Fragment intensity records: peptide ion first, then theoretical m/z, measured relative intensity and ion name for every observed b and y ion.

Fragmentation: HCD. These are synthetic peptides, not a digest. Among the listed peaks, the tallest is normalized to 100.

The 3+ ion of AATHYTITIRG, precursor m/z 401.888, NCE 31
143.0815;10 [b2] | 223.6397;2 [y4²⁺] | 232.1404;7 [y2] | 345.2245;22 [y3] |
381.1881;8 [b4] | 446.2722;100 [y4] | 480.7667;30 [y8²⁺] | 531.2905;10 [y9²⁺] |
544.2514;8 [b5] | 559.3562;26 [y5] | 566.8091;9 [y10²⁺] | 645.2991;17 [b6] |
660.4039;37 [y6] | 823.4672;52 [y7] | 960.5261;2 [y8]

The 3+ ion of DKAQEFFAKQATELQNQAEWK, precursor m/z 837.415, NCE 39
147.1128;78 [y1] | 244.1292;48 [b2] | 315.1663;45 [b3] | 333.1921;100 [y2] |
443.2249;12 [b4] | 462.2347;22 [y3] | 533.2719;39 [y4] | 572.2675;14 [b5] |
573.2829;5 [y9²⁺] | 661.3304;17 [y5] | 719.3359;10 [b6] | 775.3734;29 [y6] |
866.4043;8 [b7] | 903.4319;17 [y7] | 937.4414;13 [b8] | 1016.5160;12 [y8] |
1065.5364;6 [b9] | 1145.5586;9 [y9] | 1246.6062;8 [y10]

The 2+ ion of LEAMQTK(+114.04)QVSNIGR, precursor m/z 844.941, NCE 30
175.1190;12 [y1] | 232.1404;45 [y2] | 243.1339;52 [b2] | 314.1711;86 [b3] |
345.2245;15 [y3] | 445.2115;10 [b4] | 459.2674;23 [y4] | 546.2994;89 [y5] |
573.2701;8 [b5] | 645.3679;44 [y6] | 674.3178;7 [b6] | 688.3592;22 [y11²⁺] |
723.8777;28 [y12²⁺] | 773.4265;74 [y7] | 916.4557;8 [b7] | 1015.5643;66 [y8] |
1044.5143;5 [b8] | 1116.6119;100 [y9] | 1143.5826;6 [b9] | 1244.6705;55 [y10] |
1375.7111;14 [y11] | 1446.7482;13 [y12]